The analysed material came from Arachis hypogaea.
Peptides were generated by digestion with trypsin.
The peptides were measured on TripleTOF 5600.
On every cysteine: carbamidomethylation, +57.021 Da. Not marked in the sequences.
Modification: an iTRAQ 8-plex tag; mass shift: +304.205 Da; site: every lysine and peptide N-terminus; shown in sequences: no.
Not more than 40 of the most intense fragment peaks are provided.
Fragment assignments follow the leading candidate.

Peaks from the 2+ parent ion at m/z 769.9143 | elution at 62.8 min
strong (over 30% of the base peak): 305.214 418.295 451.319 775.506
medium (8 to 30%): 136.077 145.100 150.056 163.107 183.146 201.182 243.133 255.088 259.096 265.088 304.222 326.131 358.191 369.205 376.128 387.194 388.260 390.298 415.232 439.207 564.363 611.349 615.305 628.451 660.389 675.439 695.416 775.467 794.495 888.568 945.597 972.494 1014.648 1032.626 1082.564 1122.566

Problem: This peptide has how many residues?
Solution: 11 residues.

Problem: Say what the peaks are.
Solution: 150.06 y1 | 265.09 y2 | 418.30 b1 | 775.51 b4 | 888.57 b5 | 945.60 b6 | 1032.63 b7 | 1014.65 b7-H2O | 390.30 a1

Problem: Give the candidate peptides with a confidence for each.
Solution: LPLFLGSLEDM - near certain, 99%

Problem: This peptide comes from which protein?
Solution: fructose-bisphosphatase (Ahy_B03g063337, A0A444ZWW0), residues 313 to 323.

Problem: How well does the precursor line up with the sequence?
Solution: m/z (calc) = 769.9257; error = -14.8 ppm.